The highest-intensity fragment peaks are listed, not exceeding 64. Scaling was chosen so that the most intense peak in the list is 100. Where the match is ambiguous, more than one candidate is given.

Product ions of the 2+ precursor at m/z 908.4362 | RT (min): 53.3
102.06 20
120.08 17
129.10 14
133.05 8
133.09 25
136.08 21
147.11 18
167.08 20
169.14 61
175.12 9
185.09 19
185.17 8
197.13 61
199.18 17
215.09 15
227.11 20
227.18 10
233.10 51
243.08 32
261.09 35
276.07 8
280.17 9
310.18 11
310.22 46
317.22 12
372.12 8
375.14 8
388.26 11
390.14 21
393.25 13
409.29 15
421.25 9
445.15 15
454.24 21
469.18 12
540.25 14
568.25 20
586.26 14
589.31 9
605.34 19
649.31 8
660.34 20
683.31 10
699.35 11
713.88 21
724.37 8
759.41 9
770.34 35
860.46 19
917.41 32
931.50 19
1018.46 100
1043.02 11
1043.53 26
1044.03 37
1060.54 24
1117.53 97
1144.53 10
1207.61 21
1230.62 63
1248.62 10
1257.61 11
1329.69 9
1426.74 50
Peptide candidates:
- EMEPVIVTFSNDGSYK (prob. 0.90)
Modifications: none; Theoretical neutral mass: 1814.8397 Da; Mass error: +10.0 ppm; Matched intensity: 66%; Protein: Putative transcriptional regulatorCro/CI family (BTBSAS_10139, A0A1D2LEF7); Species: Brochothrix thermosphacta
Assignments:
147.11: y1
310.18: y2
454.24: y4
683.31: y6
770.34: y7
917.41: y8
1018.46: y9
1117.53: y10
1230.62: y11
1329.69: y12
1426.74: y13
713.88: y13^2+
261.09: b2
390.14: b3
586.26: b5
699.35: b6
129.10: y1-18
243.08: b2-18
372.12: b3-18
469.18: b4-18
568.25: b5-18
102.06: a1
233.10: a2
169.14: internal PV-28
197.13: internal PV
227.11: internal EP
310.22: internal PVI
409.29: internal PVIV
120.08: imm F
136.08: imm Y
Likely interfering peptide: EMSDFFEATVANGAEAK/2 at m/z 908.92, with y7 660.34, y8 759.41, y9 860.46, y10 931.50, y11 1060.54, y12 1207.61

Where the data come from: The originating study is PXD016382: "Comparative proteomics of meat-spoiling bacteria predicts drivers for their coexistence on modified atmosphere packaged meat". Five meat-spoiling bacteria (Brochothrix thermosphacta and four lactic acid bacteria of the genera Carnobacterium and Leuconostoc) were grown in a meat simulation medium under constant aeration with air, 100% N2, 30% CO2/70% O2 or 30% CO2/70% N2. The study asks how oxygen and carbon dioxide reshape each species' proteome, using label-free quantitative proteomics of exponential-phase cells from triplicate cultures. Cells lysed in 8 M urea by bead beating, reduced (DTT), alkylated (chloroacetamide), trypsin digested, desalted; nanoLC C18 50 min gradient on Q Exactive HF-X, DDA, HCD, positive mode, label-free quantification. The sample: material: bacterial cells; medium: meat simulation medium; time: exponential growth phase. Digest: trypsin. How were the spectra acquired? On Q Exactive HF-X, using HCD.